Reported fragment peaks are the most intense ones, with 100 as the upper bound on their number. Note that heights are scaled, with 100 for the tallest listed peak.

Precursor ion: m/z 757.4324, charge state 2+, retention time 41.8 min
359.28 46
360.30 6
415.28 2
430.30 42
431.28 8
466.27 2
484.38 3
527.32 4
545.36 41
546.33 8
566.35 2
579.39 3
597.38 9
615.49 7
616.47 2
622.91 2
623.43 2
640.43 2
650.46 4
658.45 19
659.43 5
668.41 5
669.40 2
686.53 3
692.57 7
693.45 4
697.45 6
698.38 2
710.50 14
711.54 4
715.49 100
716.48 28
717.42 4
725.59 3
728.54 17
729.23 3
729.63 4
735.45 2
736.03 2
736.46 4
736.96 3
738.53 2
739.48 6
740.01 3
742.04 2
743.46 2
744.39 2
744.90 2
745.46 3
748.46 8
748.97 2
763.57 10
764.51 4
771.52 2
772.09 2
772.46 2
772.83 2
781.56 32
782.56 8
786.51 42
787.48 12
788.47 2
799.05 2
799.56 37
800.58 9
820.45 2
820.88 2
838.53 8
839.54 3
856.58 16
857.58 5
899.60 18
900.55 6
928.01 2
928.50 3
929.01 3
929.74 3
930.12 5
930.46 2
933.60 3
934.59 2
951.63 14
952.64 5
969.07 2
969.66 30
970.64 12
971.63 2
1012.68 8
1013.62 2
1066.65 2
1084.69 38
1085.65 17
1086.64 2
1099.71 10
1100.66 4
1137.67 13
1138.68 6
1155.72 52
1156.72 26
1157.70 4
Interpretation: STLLSLLAGLDAPSR (firm, 99%)
Modifications: none | Elemental formula: C66H116N18O22 | Monoisotopic mass: 1512.8512 Da | Mass error: -0.6 ppm | Matched intensity: 84% | Backbone bonds with an ion: 9 of 14 | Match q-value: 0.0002 | From protein: ABC transporter related (Blon_2139, B7GUQ4) | Location: 46-60 | Precursor neutral mass: 1512.850 Da | Residues the ladder does not order: S1-L4, P13-R15
Assigned peaks: {"y7": 715.49, "b12": 1155.72, "y3": 359.28, "y4": 430.30, "y8": 786.51, "y5": 545.36, "b11": 1084.69, "b8": 799.56, "b8-H2O": 781.56, "b10": 969.66, "y7+i": 716.48, "b12+i": 1156.72, "y6": 658.45, "y9": 899.60, "b7": 728.54, "b11+i": 1085.65, "b9": 856.58, "b7-H2O": 710.50, "b10-H2O": 951.63, "b12-H2O": 1137.67, "y8+i": 787.48, "b10+i": 970.64, "y11": 1099.71, "b6-H2O": 597.38, "b8+i": 800.58, "b8-H2O+i": 782.56, "y4+i": 431.28, "y5+i": 546.33, "b9-H2O": 838.53, "y10": 1012.68, "b6": 615.49, "b12-H2O+i": 1138.68, "y9+i": 900.55, "y7-H2O": 697.45, "y3+i": 360.30, "y6+i": 659.43, "b10-H2O+i": 952.64, "b9+i": 857.58, "y11+i": 1100.66, "y5-H2O": 527.32, "b7-H2O+i": 711.54, "b9-H2O+i": 839.54, "b5-H2O": 484.38, "b4": 415.28, "y10+i": 1013.62, "b11-H2O": 1066.65, "b6+i": 616.47}

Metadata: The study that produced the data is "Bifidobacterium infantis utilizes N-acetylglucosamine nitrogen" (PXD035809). The study covers Bifidobacterium longum subsp. infantis and Bifidobacterium longum subsp. infantis ATCC 15697 = JCM 1222 = DSM 20088. Recorded for this sample: strain: ATCC 15697 (UMA 272); material: cells; medium: modified MRS with L-cysteine 0.03% only; time: mid-exponential phase. Proteolysis was carried out with trypsin. Acquired on Orbitrap Fusion. Expect fragment mass errors of up to 0.5 m/z.